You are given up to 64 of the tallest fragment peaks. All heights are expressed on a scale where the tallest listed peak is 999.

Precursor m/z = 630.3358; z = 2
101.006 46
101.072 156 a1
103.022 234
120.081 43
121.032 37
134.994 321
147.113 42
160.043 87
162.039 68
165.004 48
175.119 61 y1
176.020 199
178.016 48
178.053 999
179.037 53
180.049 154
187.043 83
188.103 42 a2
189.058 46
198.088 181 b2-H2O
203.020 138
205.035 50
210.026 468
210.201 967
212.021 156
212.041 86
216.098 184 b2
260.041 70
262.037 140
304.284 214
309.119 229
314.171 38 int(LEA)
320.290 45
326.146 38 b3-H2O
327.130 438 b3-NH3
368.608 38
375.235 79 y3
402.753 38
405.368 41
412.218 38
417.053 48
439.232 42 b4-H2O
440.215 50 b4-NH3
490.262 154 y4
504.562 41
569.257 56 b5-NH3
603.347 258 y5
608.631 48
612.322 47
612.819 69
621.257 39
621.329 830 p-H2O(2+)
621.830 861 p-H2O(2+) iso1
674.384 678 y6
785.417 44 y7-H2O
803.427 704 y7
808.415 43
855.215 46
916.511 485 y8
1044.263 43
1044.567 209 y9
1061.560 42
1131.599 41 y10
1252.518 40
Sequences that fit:
1. QSQLEALDSLR [very high]
Calculated mass: 1258.6517 Da
Explained intensity: 50%
Organism: Homo sapiens
Measured neutral mass: 1258.657 Da
Order not shown by the fragments: S9-L10

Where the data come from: The origin of the sample is Homo sapiens. Enzyme: trypsin. The fragmentation method was HCD.